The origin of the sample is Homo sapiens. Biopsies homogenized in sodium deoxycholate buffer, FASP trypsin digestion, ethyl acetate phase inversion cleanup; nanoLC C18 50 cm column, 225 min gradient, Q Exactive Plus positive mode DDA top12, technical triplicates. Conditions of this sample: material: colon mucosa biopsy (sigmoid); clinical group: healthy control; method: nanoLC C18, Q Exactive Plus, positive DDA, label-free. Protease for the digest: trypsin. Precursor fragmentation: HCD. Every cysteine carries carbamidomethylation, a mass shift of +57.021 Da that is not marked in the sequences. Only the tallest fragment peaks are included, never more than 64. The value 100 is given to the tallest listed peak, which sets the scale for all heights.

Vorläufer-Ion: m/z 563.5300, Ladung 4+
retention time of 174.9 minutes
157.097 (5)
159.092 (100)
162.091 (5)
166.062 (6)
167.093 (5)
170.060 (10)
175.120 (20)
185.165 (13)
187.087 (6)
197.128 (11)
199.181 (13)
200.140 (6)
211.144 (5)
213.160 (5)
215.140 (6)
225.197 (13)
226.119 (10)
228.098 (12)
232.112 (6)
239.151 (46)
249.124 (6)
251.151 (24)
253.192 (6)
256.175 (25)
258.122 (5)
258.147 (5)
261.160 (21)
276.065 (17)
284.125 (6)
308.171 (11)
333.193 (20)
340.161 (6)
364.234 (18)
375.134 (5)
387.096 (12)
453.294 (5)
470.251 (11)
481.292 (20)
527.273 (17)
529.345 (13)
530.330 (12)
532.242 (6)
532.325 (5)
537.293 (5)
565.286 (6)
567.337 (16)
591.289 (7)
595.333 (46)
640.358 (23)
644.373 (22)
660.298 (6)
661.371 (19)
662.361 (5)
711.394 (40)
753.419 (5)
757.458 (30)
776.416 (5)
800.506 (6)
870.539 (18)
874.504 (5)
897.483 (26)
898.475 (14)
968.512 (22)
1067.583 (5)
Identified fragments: 333.19 y2, 470.25 y3, 527.27 y4, 640.36 y5, 711.39 y6, 897.48 y7, 968.51 y8, 1067.58 y9, 256.18 b2, 481.29 b4, 595.33 b5, 239.15 b2-NH3, 453.29 a4, 567.34 a5, 226.12 int(PQ), 258.12 int(AW), 276.07 int(DC), 308.17 int(LGH), 340.16 int(PQN), 375.13 int(DCV), 159.09 imm W
Best candidate: VRPQNWQDCVAWALGHWK
Posterior probability: 0.99
Theoretical neutral mass: 2250.0905 Da | Precursor mass error: +0.2 ppm | Source protein: Ubiquitin-like modifier-activating enzyme 7 (UBA7, P41226) | Position in protein: 661-678 | Residues whose order the peaks leave open: V1-R2, P3-Q4, W6-C9, W17-K18